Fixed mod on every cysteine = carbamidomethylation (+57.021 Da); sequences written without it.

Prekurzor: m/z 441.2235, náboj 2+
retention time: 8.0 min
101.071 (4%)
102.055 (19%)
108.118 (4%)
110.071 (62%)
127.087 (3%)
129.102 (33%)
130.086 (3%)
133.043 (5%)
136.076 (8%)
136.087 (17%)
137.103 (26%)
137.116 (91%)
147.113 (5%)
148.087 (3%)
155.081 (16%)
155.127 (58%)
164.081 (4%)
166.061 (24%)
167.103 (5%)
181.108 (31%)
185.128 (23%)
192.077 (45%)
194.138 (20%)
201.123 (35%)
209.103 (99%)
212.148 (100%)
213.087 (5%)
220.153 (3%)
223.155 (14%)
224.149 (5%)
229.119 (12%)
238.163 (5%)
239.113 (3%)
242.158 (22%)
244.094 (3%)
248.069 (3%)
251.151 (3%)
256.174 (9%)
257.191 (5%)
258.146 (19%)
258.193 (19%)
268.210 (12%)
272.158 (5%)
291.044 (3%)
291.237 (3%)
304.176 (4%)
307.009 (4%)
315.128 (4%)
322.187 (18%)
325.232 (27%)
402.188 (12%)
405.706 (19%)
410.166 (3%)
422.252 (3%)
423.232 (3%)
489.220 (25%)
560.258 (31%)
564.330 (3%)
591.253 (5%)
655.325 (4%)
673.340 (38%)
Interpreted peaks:
  155.13 y1
  242.16 y2
  402.19 y3
  489.22 y4
  560.26 y5
  673.34 y6
  405.71 y7++
  209.10 b2
  322.19 b3
  137.12 y1-H2O
  224.15 y2-H2O
  655.33 y6-H2O
  304.18 b3-H2O
  181.11 a2
  272.16 LAS internal
  110.07 Imm-H
  133.04 Imm-C(cam)
Leading candidate: AHLASCSK[Label:13C(6)15N(2)]
Posterior probability: 99%
Modifications: a heavy SILAC label on K8
Molecular formula: C29[13C]6H60N10[15N]2O12S
Theoretical neutral mass: 880.4316 Da
Mass error: +0.9 ppm
Bonds covered: 7 of 7
Protein match: Zinc finger protein 512B (ZNF512B, Q96KM6)
Position in protein: 769-776
Species: Homo sapiens
Neutral mass: 880.432 Da

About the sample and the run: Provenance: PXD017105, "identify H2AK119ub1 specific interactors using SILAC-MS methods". The sample was obtained from Homo sapiens. Conditions of this sample: strain: HEK293T; material: nuclear extract pull-down; extract: mononucleosome pull-down, in-gel digest; bait: H2AK119ub1 mononucleosome and unmodified H2A mononucleosome mixed. Digest: trypsin. The instrument was Q Exactive, and the fragmentation method was HCD.